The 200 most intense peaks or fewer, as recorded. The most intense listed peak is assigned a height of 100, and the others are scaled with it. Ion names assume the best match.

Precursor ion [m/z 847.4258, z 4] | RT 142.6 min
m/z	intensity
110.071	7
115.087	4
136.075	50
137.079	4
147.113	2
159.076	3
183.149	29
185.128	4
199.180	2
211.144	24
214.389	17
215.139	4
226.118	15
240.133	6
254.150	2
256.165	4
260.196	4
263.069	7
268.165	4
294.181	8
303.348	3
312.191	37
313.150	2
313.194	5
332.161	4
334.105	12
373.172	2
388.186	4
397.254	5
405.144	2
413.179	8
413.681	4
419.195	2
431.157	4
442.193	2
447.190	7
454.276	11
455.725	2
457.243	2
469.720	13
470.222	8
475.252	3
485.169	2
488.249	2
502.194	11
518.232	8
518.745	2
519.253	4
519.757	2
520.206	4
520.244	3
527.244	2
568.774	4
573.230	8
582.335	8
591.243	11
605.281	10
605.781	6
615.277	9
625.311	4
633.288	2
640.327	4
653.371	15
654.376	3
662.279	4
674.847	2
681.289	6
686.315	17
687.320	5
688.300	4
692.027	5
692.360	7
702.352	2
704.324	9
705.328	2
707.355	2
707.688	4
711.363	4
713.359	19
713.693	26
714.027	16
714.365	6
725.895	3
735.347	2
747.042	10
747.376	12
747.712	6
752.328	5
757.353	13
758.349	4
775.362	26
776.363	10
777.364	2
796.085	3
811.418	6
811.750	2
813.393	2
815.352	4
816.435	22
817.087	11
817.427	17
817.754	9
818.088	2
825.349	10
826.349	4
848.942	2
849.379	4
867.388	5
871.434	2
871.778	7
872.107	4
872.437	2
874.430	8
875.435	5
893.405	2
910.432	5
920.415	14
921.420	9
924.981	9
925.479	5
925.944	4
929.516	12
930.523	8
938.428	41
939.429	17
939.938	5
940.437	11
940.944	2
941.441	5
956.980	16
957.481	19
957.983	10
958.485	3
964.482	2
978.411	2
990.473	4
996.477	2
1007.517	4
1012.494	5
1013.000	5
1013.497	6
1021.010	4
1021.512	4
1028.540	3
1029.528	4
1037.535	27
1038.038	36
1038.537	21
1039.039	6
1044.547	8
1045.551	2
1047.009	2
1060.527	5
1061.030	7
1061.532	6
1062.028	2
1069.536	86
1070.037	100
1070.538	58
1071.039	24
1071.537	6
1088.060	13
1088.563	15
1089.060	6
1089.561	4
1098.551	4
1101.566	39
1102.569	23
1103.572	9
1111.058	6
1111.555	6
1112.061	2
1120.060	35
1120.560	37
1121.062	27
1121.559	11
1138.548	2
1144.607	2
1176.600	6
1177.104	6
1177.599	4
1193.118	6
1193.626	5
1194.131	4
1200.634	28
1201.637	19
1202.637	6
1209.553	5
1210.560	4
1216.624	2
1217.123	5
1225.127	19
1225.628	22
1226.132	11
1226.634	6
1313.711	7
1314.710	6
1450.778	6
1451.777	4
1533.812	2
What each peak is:
147.11  y1+ +K
260.20  y2+ +I
397.25  y3+ +H
454.28  y4+ +G
582.34  y5+ +Q
653.37  y6+ +A
816.44  y7+ +Y
929.52  y8+ +I
1044.55  y9+ +D
1101.57  y10+ +G
1200.63  y11+ +V
1313.71  y12+ +L
1450.78  y13+ +H
725.90  y13++
956.98  y17++
1021.01  y18++ +Q
1069.54  y19++ +P
713.36  y19+++
1120.06  y20++ +T
747.04  y20+++
1176.60  y21++ +I
1225.13  y22++ +P
817.09  y22+++
871.43  y23+++ +Y
159.08  b2+ +AS
373.17  b4+ +VD
520.21  b5+ +M(+15.99)
591.24  b6+ +A
704.32  b7+ +I
775.36  b8+ +A
938.43  b9+ +Y
1533.81  y14-CH4SO+
924.98  y17-CH4SO++
1012.49  y18-NH3++
1037.54  y19-CH4SO++
1060.53  y19-H2O++
1088.06  y20-CH4SO++
1111.06  y20-H2O++
1144.61  y21-CH4SO++
1216.62  y22-NH3++
240.13  b3-H2O+
502.19  b5-H2O+
527.24  b6-CH4SO+
573.23  b6-H2O+
640.33  b7-CH4SO+
686.32  b7-H2O+
711.36  b8-CH4SO+
757.35  b8-H2O+
874.43  b9-CH4SO+
920.42  b9-H2O+
910.43  a9+
183.15  internal PI-CO
185.13  internal AI
211.14  internal PI
215.14  internal IT
226.12  internal PQ
256.17  internal AIA
263.07  internal DM(+15.99)
294.18  internal PIT-H2O
312.19  internal PIT
313.15  internal PQS
332.16  internal M(+15.99)AI
334.11  internal DM(+15.99)A
442.19  internal PQSE
447.19  internal DM(+15.99)AI
475.25  internal YPIT
110.07  H immonium
136.08  Y immonium
137.08  Y immonium isotope
313.19  internal PIT isotope
654.38  y6+ isotope
687.32  b7-H2O+ isotope
705.33  b7+ isotope
713.69  y19+++ isotope
714.03  y19+++ 2nd isotope
714.37  y19+++ 3rd isotope
747.38  y20+++ isotope
747.71  y20+++ 2nd isotope
776.36  b8+ isotope
777.36  b8+ 2nd isotope
817.43  y22+++ isotope
817.75  y22+++ 2nd isotope
818.09  y22+++ 3rd isotope
875.44  b9-CH4SO+ isotope
921.42  b9-H2O+ isotope
925.48  y17-CH4SO++ isotope
930.52  y8+ isotope
939.43  b9+ isotope
940.44  b9+ 2nd isotope
941.44  b9+ 3rd isotope
957.48  y17++ isotope
957.98  y17++ 2nd isotope
958.49  y17++ 3rd isotope
1013.00  y18-NH3++ isotope
1013.50  y18-NH3++ 2nd isotope
1021.51  y18++ isotope
1038.04  y19-CH4SO++ isotope
1038.54  y19-CH4SO++ 2nd isotope
1039.04  y19-CH4SO++ 3rd isotope
1045.55  y9+ isotope
1061.03  y19-H2O++ isotope
1061.53  y19-H2O++ 2nd isotope
1062.03  y19-H2O++ 3rd isotope
1070.04  y19++ isotope
1070.54  y19++ 2nd isotope
1071.04  y19++ 3rd isotope
1088.56  y20-CH4SO++ isotope
1089.06  y20-CH4SO++ 2nd isotope
1089.56  y20-CH4SO++ 3rd isotope
1102.57  y10+ isotope
1103.57  y10+ 2nd isotope
1111.56  y20-H2O++ isotope
1112.06  y20-H2O++ 2nd isotope
1120.56  y20++ isotope
1121.06  y20++ 2nd isotope
1121.56  y20++ 3rd isotope
1177.10  y21++ isotope
1177.60  y21++ 2nd isotope
1201.64  y11+ isotope
1202.64  y11+ 2nd isotope
1217.12  y22-NH3++ isotope
1225.63  y22++ isotope
1226.13  y22++ 2nd isotope
1226.63  y22++ 3rd isotope
1314.71  y12+ isotope
1451.78  y13+ isotope
Candidates:
1. ASVDM(+15.99)AIAYPITPQSEVM(+15.99)HLVGDIYAQGHIK (99%)
Modified residues: oxidation on M5 and oxidation on M18
Chemical formula: C150H236N38O47S2
Precursor mass error: +1.6 ppm
Matched intensity: 83%
Order not shown by the fragments: A1-S2, V3-D4, S15-M18

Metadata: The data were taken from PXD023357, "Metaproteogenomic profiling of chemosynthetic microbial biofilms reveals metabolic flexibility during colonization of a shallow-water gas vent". Digestion of the proteins employed trypsin.